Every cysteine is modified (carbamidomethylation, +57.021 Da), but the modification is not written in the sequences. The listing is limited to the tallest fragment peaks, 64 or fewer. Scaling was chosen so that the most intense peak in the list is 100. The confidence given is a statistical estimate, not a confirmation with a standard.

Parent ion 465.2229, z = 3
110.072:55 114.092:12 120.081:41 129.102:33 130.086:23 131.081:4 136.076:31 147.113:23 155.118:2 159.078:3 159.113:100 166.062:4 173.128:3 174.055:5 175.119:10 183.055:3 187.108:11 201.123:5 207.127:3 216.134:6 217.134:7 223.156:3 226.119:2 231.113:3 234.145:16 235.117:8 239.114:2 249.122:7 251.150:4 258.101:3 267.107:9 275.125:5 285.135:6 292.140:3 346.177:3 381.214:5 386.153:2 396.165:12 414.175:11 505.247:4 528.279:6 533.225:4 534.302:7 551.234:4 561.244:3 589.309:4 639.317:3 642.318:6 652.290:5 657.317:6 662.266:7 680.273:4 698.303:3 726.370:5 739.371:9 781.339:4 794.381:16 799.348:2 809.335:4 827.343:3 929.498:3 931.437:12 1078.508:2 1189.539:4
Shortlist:
- SVEFHHEFFSK (prob. 99%)
Modified residues: none
Monoisotopic mass: 1392.6463 Da
Error: +0.4 ppm
Explained intensity: 67%
Backbone bonds with an ion: 9 of 10
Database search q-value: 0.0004
What each peak is: [(159.113, "a2"), (110.072, "H immonium"), (120.081, "F immonium"), (129.102, "y1-H2O"), (147.113, "y1"), (130.086, "y1-NH3"), (794.381, "y6"), (234.145, "y2"), (931.437, "y7"), (396.165, "int EFH-H2O"), (414.175, "int EFH"), (187.108, "b2"), (267.107, "int HE"), (528.279, "y4"), (216.134, "y2-H2O"), (285.135, "int FH"), (657.317, "y5"), (275.125, "int HH"), (381.214, "y3"), (1189.539, "y9-H2O"), (551.234, "int EFHH"), (561.244, "int HEFF"), (639.317, "y5-H2O"), (1078.508, "y8"), (239.114, "int HE-CO")]

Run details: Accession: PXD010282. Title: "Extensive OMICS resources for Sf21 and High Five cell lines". Species in the dataset: Spodoptera frugiperda and Trichoplusia ni. Conditions of this sample: strain: Sf21; material: cells; extract: tryptic peptides, high pH reversed-phase prefractionated; method: MaxQuant Andromeda peak list, HCD FTMS. enzyme=trypsin. Peaks come from MaxQuant's processed lists, in which most multiply charged fragments are given as 1+.